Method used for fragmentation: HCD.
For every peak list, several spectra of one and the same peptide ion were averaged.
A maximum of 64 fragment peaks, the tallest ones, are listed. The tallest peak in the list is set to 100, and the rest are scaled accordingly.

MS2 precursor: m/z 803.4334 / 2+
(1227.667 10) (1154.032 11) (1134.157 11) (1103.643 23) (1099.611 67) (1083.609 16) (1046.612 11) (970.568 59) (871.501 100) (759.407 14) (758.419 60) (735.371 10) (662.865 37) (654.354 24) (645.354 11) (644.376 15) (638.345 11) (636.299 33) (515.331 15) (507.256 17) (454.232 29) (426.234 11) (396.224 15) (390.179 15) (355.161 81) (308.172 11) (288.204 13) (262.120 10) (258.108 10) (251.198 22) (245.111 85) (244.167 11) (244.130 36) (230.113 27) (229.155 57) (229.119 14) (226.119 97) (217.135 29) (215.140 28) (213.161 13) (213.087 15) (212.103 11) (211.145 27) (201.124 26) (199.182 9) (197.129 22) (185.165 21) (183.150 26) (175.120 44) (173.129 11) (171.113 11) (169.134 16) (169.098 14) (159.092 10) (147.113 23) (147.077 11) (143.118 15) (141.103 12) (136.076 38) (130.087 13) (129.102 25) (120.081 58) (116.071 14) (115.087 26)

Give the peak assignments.
175.120 is y1 +R; 288.204 is y2 +L; 515.331 is y4 +NL; 644.376 is y5 +E; 758.419 is y6 +N; 871.501 is y7 +L; 970.568 is y8 +V; 1099.611 is y9 +E; 1227.667 is y10 +Q; 662.865 is y11²⁺ +P; 507.256 is b5; 636.299 is b6 +E; 735.371 is b7 +V; 654.354 is y11-NH3²⁺; 355.161 is int PQE; 396.224 is int GLPQ; 454.232 is int PQEV

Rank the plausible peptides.
Q(pyro)GLPQEVLNENLLR
Confidence in the match: confident

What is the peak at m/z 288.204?
m/z 288.204 represents y2, namely the last 2 residues (LR), charge 1+.

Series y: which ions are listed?
y1, y2, y4, y5, y6, y7, y8, y9, y10 and y11.

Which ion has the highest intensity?
Peak at m/z 871.501, assigned y7: the last 7 residues (LNENLLR), charge 1+.

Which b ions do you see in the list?
b5, b6 and b7.